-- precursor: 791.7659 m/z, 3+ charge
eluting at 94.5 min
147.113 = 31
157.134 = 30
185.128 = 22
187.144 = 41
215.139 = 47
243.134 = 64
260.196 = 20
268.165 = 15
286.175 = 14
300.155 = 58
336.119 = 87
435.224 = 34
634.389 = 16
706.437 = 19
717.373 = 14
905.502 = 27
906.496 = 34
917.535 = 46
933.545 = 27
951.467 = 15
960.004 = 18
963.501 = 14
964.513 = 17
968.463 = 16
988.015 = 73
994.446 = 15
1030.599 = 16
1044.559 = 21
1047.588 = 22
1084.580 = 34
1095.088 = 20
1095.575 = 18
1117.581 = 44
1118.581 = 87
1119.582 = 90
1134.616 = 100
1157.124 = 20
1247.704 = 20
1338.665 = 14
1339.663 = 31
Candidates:
1) LATLGGSQVLGLDREIGNFEVGK (prob. 60%)
Explained peaks: 147.113 (y1), 157.134 (a2), 185.128 (b2), 268.165 (b3-H2O), 286.175 (b3), 717.373 (y13^2), 988.015 (y19^2), 1044.559 (y20^2), 1095.088 (y21^2)
Likely also present: DGYISNGELFQVLK [z=2] - 260.196 (y2), 336.119 (b3), 634.389 (y5), 933.545 (y8), 1047.588 (y9), 1134.616 (y10), 1247.704 (y11)

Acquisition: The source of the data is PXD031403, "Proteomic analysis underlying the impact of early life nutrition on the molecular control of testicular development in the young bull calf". Taxonomy: Bos taurus. Sample details: material: testes parenchyma. Protease used: trypsin. How were the spectra acquired? On Q Exactive, using HCD.